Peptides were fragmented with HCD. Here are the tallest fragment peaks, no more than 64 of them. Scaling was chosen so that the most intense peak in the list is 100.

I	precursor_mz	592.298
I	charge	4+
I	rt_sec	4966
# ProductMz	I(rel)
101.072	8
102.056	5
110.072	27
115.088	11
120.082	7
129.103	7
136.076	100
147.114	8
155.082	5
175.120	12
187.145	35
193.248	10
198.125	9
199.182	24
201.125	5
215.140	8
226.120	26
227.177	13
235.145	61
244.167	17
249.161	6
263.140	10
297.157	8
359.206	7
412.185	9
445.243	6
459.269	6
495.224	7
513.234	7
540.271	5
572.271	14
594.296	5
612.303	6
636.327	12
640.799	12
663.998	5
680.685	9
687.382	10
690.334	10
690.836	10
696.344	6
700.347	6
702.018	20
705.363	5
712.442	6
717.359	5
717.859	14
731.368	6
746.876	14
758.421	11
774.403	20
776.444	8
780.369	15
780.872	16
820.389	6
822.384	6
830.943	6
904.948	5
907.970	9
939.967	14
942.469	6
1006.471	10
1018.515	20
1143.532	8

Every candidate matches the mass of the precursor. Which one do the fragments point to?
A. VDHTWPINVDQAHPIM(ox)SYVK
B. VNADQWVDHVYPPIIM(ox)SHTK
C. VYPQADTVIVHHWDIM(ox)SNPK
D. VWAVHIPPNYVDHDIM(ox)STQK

VYPQADTVIVHHWDIM(ox)SNPK, labeled C. Matched b and y fragment ions: 1 for A, 1 for B, 14 for C and 1 for D.

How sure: 99%
Assigned peaks:
147.114	y1
244.167	y2
445.243	y4
705.363	y6
820.389	y7
1006.471	y8
1143.532	y9
572.271	y9²⁺
640.799	y10²⁺
690.334	y11²⁺
746.876	y12²⁺
939.967	y16²⁺
702.018	y18³⁺
263.140	b2
129.103	y1-H2O
942.469	y8-CH4SO
495.224	y8-NH3²⁺
540.271	y9-CH4SO²⁺
907.970	y16-CH4SO²⁺
235.145	a2
198.125	internal PQ-CO
201.125	internal TV
226.120	internal PQ
297.157	internal PQA
412.185	internal PQAD
513.234	internal PQADT
612.303	internal PQADTV
101.072	Imm-Q
110.072	Imm-H
136.076	Imm-Y
690.836	y11²⁺ iso1